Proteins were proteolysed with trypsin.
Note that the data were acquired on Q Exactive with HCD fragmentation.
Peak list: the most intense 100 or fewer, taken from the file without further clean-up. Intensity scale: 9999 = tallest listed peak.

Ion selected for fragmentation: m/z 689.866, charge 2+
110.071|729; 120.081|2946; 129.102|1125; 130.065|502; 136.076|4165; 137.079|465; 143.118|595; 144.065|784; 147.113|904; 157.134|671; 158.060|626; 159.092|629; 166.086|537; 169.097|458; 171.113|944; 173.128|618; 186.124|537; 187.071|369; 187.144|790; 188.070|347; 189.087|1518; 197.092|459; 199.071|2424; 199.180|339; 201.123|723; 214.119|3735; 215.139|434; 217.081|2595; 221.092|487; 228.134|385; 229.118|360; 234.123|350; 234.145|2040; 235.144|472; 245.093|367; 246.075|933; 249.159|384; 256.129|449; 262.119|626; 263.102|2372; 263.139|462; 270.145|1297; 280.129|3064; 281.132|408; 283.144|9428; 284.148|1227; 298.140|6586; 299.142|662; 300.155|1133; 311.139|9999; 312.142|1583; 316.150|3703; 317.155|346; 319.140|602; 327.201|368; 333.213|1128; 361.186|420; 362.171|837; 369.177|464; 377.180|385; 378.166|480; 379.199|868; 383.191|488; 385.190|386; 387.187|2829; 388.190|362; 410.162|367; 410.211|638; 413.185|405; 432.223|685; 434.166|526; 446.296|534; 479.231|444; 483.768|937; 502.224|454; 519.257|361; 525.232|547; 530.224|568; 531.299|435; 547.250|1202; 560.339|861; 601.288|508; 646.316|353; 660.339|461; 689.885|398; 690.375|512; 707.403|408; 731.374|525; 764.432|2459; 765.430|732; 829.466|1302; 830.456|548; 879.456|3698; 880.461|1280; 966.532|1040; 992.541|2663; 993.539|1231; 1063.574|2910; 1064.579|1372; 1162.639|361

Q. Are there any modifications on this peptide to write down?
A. No, none to report.

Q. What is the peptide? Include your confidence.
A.
1. DTVALDGFNLVSK (99%)

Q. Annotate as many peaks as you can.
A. y1 at 147.113, y2 at 234.145, y3 at 333.213, y4 at 446.296, y5 at 560.339, y6 at 707.403, y7 at 764.432, y8 at 879.456, y9 at 992.541, y10 at 1063.574, y11 at 1162.639, b2 at 217.081, b3 at 316.150, b4 at 387.187, y1-H2O at 129.102, b2-H2O at 199.071, b3-H2O at 298.140, b4-H2O at 369.177, a2 at 189.087, internal-ALD at 300.155, internal-GFN at 319.140, internal-NLV at 327.201, internal-GFNL at 432.223, internal-DGFN at 434.166, F immonium at 120.081, b3-H2O iso1 at 299.142, b3 iso1 at 317.155, b4 iso1 at 388.190, y7 iso1 at 765.430, y8 iso1 at 880.461, y9 iso1 at 993.539, y10 iso1 at 1064.579

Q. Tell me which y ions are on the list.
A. y1, y2, y3, y4, y5, y6, y7, y8, y9, y10 and y11.

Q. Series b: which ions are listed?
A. b2, b3 and b4.